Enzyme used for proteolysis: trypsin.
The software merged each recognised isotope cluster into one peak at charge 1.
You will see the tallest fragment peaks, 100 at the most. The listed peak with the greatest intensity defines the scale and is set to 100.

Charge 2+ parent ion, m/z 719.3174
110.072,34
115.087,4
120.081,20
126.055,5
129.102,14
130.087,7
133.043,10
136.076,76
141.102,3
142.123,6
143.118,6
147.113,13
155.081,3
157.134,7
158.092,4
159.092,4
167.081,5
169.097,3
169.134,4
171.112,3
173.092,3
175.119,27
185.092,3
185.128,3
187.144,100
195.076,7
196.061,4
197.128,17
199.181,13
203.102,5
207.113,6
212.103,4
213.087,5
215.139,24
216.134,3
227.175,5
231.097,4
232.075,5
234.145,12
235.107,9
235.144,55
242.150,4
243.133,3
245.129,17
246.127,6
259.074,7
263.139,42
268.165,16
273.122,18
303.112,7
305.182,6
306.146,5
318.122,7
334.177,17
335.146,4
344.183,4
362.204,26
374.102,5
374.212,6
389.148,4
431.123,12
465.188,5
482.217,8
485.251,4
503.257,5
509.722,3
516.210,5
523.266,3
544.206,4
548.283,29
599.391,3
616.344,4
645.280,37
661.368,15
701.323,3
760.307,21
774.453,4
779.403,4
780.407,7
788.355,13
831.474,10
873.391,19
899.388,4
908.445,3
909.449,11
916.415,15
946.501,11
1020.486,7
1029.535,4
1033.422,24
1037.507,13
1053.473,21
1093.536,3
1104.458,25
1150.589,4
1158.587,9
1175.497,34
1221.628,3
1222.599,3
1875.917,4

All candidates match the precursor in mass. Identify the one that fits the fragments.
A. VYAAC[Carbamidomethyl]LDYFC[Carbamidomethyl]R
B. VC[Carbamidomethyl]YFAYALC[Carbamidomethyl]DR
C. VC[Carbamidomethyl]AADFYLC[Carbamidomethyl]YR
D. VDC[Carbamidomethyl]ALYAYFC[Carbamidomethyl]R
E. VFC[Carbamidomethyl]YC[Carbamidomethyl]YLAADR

Candidate A: VYAAC[Carbamidomethyl]LDYFC[Carbamidomethyl]R. b and y ions matched: 11 for A, 1 for B, 1 for C, 4 for D and 1 for E.

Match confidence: almost certain
Matched peaks:
F immonium: 120.081
C(cam) immonium: 133.043
Y immonium: 136.076
y1-17: 158.092
y1: 175.119
a2: 235.144
b2-18: 245.129
b2: 263.139
int. AAC[Carbamidomethyl]: 303.112
int. YAA: 306.146
y2-17: 318.122
b3: 334.177
y2: 335.146
int. C[Carbamidomethyl]LD: 389.148
y3-17: 465.188
y3: 482.217
y4: 645.280
y5: 760.307
y6: 873.391
y7: 1033.422
y8: 1104.458
y9: 1175.497